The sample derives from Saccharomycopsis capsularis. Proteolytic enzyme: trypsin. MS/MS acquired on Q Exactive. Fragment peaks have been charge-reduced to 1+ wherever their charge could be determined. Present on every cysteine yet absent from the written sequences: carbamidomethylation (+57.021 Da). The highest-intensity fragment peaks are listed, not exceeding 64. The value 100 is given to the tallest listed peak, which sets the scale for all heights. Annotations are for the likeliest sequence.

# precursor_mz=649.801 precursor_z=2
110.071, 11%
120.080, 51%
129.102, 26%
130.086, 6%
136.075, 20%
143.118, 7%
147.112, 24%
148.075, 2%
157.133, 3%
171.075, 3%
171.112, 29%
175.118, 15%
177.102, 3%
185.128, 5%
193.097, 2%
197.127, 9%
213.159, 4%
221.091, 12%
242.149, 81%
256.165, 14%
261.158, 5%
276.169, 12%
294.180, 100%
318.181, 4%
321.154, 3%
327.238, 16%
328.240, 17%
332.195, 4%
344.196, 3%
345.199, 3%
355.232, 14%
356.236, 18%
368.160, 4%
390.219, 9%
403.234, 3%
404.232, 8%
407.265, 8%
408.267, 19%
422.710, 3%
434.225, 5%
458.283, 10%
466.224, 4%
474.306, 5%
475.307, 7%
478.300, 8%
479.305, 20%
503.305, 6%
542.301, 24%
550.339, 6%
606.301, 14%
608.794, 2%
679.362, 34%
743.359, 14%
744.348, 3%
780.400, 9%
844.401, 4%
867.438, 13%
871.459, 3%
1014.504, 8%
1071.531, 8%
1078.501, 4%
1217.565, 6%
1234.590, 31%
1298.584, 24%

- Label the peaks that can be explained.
  * 110.071 = imm H
* 120.080 = imm F
* 136.075 = imm Y
* 175.118 = y1
* 193.097 = a2
* 221.091 = b2
* 368.160 = b3
* 422.710 = y7++
* 434.225 = y8-CH4SO++
* 466.224 = y8++
* 542.301 = y5-CH4SO
* 606.301 = y5
* 679.362 = y6-CH4SO
* 743.359 = y6
* 844.401 = y7
* 867.438 = y8-CH4SO
* 1014.504 = y9-CH4SO
* 1071.531 = y10-CH4SO
* 1078.501 = y9
* 1298.584 = precursor

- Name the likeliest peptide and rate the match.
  {"YGFSTHGNLM(ox)R": 0.99}